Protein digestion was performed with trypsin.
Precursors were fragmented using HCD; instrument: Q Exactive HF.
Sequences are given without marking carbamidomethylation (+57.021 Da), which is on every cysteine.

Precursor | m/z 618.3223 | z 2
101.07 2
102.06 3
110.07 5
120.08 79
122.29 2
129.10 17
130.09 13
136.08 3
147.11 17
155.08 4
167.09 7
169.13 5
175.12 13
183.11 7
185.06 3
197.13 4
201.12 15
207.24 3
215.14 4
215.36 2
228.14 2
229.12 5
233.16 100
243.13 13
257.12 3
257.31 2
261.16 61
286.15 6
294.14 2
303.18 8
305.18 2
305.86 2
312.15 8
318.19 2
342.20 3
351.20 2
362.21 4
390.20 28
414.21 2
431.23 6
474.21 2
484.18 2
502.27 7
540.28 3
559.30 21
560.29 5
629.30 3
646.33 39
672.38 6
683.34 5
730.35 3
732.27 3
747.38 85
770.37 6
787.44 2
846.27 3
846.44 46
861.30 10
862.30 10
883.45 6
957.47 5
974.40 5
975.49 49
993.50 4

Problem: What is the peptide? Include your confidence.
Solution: FLEVTSGAQQR
Estimated confidence: 99%
Alternatives: none close

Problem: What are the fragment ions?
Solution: y_1 175.12 | y_2 303.18 | y_3 431.23 | y_4 502.27 | y_5 559.30 | y_6 646.33 | y_7 747.38 | y_8 846.44 | y_9 975.49 | b_2 261.16 | b_3 390.20 | y_2-NH3 286.15 | y_3-NH3 414.21 | y_6-NH3 629.30 | y_7-NH3 730.35 | y_9-H2O 957.47 | a_2 233.16 | a_3 362.21 | int(VT-H2O) 183.11 | int(VT) 201.12 | int(LE-CO) 215.14 | int(EV) 229.12 | int(LE) 243.13 | int(QQ) 257.12 | int(LEV) 342.20 | imm(Q) 101.07 | imm(E) 102.06 | imm(F) 120.08

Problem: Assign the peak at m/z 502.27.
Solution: Ion: y_4. m/z: 502.27. Corresponds to the last 4 residues (AQQR), charge 1+.